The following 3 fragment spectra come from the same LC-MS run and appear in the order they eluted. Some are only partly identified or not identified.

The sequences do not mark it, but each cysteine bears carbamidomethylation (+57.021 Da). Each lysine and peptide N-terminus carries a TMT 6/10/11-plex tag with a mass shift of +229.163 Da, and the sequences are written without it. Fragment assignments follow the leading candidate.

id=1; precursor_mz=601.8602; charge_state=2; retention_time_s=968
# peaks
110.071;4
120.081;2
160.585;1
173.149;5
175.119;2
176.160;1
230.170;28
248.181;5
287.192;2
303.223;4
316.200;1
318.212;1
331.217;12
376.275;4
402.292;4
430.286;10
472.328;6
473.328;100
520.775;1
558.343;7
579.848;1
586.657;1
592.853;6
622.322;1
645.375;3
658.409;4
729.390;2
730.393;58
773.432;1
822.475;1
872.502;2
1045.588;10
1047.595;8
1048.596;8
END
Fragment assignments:
376.275: y1 +K
473.328: y2 +P
645.375: y4 +GD
773.432: y5 +Q
872.502: y6 +V
331.217: b1 +T
430.286: b2 +V
558.343: b3 +Q
730.393: b5 +GD
303.223: a1
402.292: a2
592.853: precursor-18^2+
230.170: cleaved tag
First choice: TVQGDPK, 60%
Observed mass: 1201.706 Da

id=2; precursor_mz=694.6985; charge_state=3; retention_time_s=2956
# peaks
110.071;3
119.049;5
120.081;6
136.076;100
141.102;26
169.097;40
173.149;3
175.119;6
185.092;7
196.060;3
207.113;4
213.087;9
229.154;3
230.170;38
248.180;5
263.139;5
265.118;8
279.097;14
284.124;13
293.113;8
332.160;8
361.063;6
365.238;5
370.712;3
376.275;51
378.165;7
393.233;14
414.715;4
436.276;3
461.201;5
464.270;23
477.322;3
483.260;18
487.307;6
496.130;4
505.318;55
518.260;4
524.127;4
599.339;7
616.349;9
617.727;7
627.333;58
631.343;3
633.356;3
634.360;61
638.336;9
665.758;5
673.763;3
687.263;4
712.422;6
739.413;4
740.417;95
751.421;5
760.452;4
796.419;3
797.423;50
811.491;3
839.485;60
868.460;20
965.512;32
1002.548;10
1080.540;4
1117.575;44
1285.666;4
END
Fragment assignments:
376.275: y1 +K
505.318: y2 +E
634.360: y3 +E
797.423: y4 +Y
868.460: y5 +A
965.512: y6 +P
483.260: y6^2+
1080.540: y7 +D
393.233: b1 +Y
464.270: b2 +A
627.333: b3 +Y
740.417: b4 +L
839.485: b5 +V
1002.548: b6 +Y
1117.575: b7 +D
1285.666: b9 +PA
487.307: y2-18
616.349: y3-18
365.238: a1
436.276: a2
599.339: a3
712.422: a4
811.491: a5
141.102: internal PA-28
169.097: internal PA
185.092: internal DP-28
213.087: internal DP
263.139: internal VY
265.118: internal YE-28
279.097: internal YD
284.124: internal DPA
293.113: internal YE
332.160: internal PAY
378.165: internal VYD
461.201: internal PAYE
136.076: imm. Y
230.170: cleaved tag
First choice: YAYLVYDPAYEEK, 99%
Mods: only the fixed ones
Mass error: -1.3 ppm
Explained intensity: 89%
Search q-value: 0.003
Source protein: glutathione transferase (GST, A0A4D7AIX1)
Protein positions: 106-118
Observed mass: 2081.074 Da

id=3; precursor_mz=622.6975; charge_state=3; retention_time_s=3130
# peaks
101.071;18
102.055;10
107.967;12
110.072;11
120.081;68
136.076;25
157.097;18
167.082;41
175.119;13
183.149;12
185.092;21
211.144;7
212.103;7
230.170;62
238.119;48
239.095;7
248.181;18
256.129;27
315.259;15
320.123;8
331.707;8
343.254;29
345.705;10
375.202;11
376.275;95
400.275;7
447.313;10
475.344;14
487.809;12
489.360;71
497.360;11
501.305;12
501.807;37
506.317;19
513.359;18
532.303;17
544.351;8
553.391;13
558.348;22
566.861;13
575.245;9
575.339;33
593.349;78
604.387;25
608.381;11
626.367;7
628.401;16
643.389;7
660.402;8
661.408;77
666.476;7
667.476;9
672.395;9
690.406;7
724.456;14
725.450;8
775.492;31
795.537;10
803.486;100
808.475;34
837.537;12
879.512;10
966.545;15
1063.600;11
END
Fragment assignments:
376.275: y1 +K
489.360: y2 +L
604.387: y3 +D
661.408: y4 +G
808.475: y5 +F
879.512: y6 +A
966.545: y7 +S
1063.600: y8 +P
532.303: y8^2+
343.254: b1 +I
506.317: b2 +Y
593.349: b3 +S
690.406: b4 +P
803.486: b5 +I
575.339: b3-18
672.395: b4-18
315.259: a1
775.492: a5
157.097: internal SP-28
167.082: internal SP-18
183.149: internal PI-28
185.092: internal SP
211.144: internal PI
238.119: internal PSA-18
256.129: internal PSA
320.123: internal FGD
575.245: internal PSAFGD
120.081: imm. F
136.076: imm. Y
230.170: cleaved tag
First choice: IYSPIPSAFGDLK, 99%
Mods: only the fixed ones
Mass error: +0.1 ppm
Explained intensity: 71%
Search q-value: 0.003
Source protein: Hemocyanin subunit 1 (A0A8K1X2Y2)
Protein positions: 21-33
Observed mass: 1865.071 Da

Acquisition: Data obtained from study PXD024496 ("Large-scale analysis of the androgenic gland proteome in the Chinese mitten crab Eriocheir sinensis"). The sample was obtained from Eriocheir sinensis. Experimental condition: material: androgenic gland. The peptides result from digestion with trypsin. Instrument used: Q Exactive HF. Fragmentation used: HCD.